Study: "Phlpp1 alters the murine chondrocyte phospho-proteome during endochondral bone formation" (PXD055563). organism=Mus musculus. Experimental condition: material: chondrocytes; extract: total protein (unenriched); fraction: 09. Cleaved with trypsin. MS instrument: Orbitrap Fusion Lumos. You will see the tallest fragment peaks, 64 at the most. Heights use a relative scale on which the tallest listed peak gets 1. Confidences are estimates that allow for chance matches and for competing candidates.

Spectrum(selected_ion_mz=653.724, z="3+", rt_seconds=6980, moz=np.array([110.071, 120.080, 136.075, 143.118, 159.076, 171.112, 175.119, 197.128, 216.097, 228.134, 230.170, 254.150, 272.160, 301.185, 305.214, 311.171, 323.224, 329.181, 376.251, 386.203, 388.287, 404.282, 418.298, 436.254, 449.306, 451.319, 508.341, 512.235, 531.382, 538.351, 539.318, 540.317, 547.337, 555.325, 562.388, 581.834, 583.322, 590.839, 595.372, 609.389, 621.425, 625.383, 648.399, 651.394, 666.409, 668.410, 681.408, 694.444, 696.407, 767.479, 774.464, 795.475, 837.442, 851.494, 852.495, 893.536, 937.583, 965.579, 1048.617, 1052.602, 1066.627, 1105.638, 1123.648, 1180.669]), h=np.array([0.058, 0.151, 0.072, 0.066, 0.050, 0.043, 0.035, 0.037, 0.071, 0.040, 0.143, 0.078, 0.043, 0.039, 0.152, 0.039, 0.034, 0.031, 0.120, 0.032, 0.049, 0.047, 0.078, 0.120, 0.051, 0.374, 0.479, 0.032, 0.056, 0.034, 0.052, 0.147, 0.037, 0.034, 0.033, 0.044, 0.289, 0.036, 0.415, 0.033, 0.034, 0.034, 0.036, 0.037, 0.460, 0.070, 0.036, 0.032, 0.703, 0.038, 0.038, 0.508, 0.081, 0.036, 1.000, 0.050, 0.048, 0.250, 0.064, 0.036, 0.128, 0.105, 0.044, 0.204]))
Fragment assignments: {"y1": 451.319, "y2": 508.341, "y3": 595.372, "y4": 666.409, "y7": 893.536, "b1": 436.254, "b2": 583.322, "b3": 696.407, "b4": 795.475, "b5": 852.495, "b6": 965.579, "b7": 1066.627, "b8": 1123.648, "b9": 1180.669, "y4-H2O": 648.399, "b7-H2O": 1048.617, "b8-H2O": 1105.638, "a2": 555.325, "a3": 668.410, "a4": 767.479, "a6": 937.583, "internal-GL-CO": 143.118, "internal-TG": 159.076, "internal-GL": 171.112, "internal-TGG": 216.097, "internal-GGI": 228.134, "internal-GLT-H2O": 254.150, "internal-GLT": 272.160, "internal-GLTG": 329.181, "imm(F)": 120.080, "whole tag": 305.214}
Matches:
* (+304.21)-MFLVGLTGGIASGK(+304.21): confident, 99%
Modified residues: a TMTpro tag on the N-terminus and a TMTpro tag on K14
Molecular formula: C77[13C]14H153N17[15N]4O23S
Calculated monoisotopic mass: 1958.1520 Da
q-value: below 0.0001
Protein's organism: Mus musculus